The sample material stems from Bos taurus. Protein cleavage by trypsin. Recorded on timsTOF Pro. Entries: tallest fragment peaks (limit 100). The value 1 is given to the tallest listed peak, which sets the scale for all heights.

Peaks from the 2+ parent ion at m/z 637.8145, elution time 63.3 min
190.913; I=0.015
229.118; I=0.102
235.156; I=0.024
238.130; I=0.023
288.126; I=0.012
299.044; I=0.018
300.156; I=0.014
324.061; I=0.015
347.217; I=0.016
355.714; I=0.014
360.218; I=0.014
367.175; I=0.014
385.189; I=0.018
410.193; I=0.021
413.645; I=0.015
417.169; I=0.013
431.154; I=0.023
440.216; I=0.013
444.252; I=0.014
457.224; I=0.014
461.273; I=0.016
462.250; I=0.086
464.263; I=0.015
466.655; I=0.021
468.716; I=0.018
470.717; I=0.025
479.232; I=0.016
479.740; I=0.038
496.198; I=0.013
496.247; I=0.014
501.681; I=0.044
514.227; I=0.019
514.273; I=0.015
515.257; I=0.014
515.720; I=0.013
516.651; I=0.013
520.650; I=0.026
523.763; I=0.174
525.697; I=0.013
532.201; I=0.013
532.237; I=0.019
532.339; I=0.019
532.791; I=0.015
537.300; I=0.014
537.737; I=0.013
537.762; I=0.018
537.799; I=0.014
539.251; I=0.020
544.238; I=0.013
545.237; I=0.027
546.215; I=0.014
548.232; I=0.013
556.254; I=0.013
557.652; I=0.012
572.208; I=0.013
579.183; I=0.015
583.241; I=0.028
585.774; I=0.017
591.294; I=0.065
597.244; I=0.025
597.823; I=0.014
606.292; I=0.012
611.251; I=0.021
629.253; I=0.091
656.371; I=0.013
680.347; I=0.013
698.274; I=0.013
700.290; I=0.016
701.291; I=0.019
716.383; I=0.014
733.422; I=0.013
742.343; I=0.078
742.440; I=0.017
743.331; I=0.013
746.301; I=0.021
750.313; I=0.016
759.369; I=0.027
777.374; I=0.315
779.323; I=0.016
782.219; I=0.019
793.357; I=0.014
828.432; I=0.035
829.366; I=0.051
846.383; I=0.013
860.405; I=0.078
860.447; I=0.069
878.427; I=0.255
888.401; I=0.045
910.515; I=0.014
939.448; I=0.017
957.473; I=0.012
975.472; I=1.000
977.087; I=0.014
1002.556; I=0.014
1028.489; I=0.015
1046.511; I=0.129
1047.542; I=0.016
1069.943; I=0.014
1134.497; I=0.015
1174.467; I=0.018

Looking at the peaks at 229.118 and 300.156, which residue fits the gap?
The observed gap, 71.038, agrees with the residue mass of alanine (A), 71.037.

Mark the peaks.
229.118 = b2 | 300.156 = b3 | 367.175 = internal PTW-H2O | 385.189 = internal PTW | 431.154 = internal WED | 444.252 = y4-H2O | 462.250 = y4 | 479.232 = y8-H2O++ | 514.227 = internal PTWE | 515.257 = y9-NH3++ | 523.763 = y9++ | 532.201 = internal TWED | 544.238 = internal WEDL | 591.294 = y5 | 629.253 = internal PTWED | 742.343 = internal PTWEDL | 759.369 = y6-H2O | 777.374 = y6 | 860.405 = y7-H2O | 878.427 = y7 | 957.473 = y8-H2O | 975.472 = y8 | 1028.489 = y9-H2O | 1046.511 = y9

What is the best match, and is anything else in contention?
DLAPTWEDLSK, firm, 99%

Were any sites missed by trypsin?
No missed sites.

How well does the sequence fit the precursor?
The m/z should be 637.8168 in theory, so the error is -3.6 ppm.

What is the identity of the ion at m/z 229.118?
m/z 229.118 is due to b2, that is, the first 2 residues (DL), charge 1+.

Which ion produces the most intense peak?
m/z: 975.472 | Ion: y8 | Description: the last 8 residues (PTWEDLSK), charge 1+